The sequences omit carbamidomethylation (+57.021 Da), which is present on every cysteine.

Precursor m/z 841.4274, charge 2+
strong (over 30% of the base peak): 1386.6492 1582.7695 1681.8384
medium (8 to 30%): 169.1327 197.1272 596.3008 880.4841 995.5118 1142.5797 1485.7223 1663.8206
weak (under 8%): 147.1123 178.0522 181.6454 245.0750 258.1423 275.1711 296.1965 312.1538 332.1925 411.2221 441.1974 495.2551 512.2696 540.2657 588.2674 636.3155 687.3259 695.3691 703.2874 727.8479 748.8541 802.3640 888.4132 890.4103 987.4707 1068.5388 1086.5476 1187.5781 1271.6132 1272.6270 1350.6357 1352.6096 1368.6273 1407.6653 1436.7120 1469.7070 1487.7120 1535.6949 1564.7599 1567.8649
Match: VPVDEFDGKVTYGQK
Posterior probability: 99%
Alternatives: none
Chemical formula: C76H116N18O25; Precursor error: +2.6 ppm; Protein's organism: Homo sapiens; Order taken from the database: G8-K9
Explained peaks: 147.1123 (y1), 169.1327 (a2), 197.1272 (b2), 245.0750 (int. DE), 258.1423 (y2-NH3), 275.1711 (y2), 296.1965 (b3), 312.1538 (int. PVD), 332.1925 (y3), 411.2221 (b4), 441.1974 (int. PVDE), 495.2551 (y4), 512.2696 (a5), 540.2657 (b5), 588.2674 (int. PVDEF), 596.3008 (y5), 636.3155 (y11(2+)), 687.3259 (b6), 695.3691 (y6), 703.2874 (int. PVDEFD), 802.3640 (b7), 880.4841 (y8), 987.4707 (b9), 995.5118 (y9), 1068.5388 (b10-H2O), 1086.5476 (b10), 1142.5797 (y10), 1187.5781 (b11), 1271.6132 (y11), 1272.6270 (y11 isotope), 1350.6357 (b12), 1368.6273 (y12-H2O), 1386.6492 (y12), 1407.6653 (b13), 1485.7223 (y13), 1564.7599 (y14-H2O), 1582.7695 (y14), 1681.8384 (p)

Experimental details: The sample under study is from Homo sapiens. Sample conditions: strain: HTR-8/SVneo; material: cell lysate; treatment: anti-HA immunoprecipitation; extract: anti-HA immunoprecipitate, in-gel tryptic digest. Protease used: trypsin. The instrument in this experiment was Orbitrap Eclipse. Note that fragments of known charge are reported as if singly charged.